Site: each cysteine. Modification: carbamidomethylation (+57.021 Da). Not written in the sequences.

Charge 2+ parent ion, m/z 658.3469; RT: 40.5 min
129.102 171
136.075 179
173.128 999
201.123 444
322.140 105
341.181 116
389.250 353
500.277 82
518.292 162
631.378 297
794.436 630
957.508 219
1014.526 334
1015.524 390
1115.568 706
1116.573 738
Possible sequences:
* SITGYYLEK(+114.04)K, 0.99
Calculated monoisotopic mass: 1314.6820 Da | Explained intensity: 100% | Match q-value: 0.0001
What each peak is:
129.102 171 y1-H2O
136.075 179 immonium Y
173.128 999 a2
201.123 444 b2
322.140 105 internal-TGY
341.181 116 b4-H2O
389.250 353 y2
500.277 82 y3-H2O
518.292 162 y3
631.378 297 y4
794.436 630 y5
957.508 219 y6
1014.526 334 y7
1015.524 390 y7 iso1
1115.568 706 y8
1116.573 738 y8 iso1

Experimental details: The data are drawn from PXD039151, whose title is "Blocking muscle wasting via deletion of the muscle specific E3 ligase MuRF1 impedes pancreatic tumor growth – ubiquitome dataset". The sample under study is from Mus musculus. Conditions of this sample: material: tibialis anterior muscle (pooled); extract: diGly (K-ε-GG) ubiquitin remnant peptide enrichment. enzyme=trypsin. The measurements used Orbitrap Fusion Lumos as the mass spectrometer and HCD for fragmentation.